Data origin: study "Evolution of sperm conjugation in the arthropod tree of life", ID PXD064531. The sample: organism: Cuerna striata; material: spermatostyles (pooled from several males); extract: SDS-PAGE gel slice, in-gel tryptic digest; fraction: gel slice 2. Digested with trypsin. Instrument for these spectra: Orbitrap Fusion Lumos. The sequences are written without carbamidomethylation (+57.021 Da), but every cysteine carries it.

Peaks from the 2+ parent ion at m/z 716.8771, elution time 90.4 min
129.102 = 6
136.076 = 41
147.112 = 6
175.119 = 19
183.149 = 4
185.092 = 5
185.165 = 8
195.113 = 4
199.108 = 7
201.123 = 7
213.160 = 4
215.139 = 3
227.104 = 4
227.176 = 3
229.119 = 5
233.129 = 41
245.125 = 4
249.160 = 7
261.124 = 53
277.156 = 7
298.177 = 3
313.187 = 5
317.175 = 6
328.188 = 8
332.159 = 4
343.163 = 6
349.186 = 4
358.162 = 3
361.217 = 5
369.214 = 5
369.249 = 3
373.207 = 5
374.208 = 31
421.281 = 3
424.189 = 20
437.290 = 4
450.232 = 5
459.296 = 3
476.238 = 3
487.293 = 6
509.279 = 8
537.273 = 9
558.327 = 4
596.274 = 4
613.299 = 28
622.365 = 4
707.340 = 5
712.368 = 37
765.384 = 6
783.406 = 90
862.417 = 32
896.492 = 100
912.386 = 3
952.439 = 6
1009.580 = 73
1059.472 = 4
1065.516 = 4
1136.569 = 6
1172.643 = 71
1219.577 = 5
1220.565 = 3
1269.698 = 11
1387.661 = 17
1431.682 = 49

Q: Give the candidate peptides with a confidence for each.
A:
- YPYLLAVYTSSR | confident, 99%

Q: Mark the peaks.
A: 896.492 = y8, 783.406 = y7, 1009.580 = y9, 1172.643 = y10, 261.124 = b2, 233.129 = a2, 136.076 = Y immonium, 712.368 = y6, 374.208 = PYL internal, 613.299 = y5, 424.189 = b3, 175.119 = y1, 1269.698 = y11, 537.273 = b4, 509.279 = a4, 249.160 = YL-CO internal, 277.156 = YL internal, 765.384 = y7-H2O, 487.293 = PYLL internal, 450.232 = y4, 596.274 = y5-NH3, 245.125 = y2-NH3, 332.159 = y3-NH3, 349.186 = y3, 227.176 = LL internal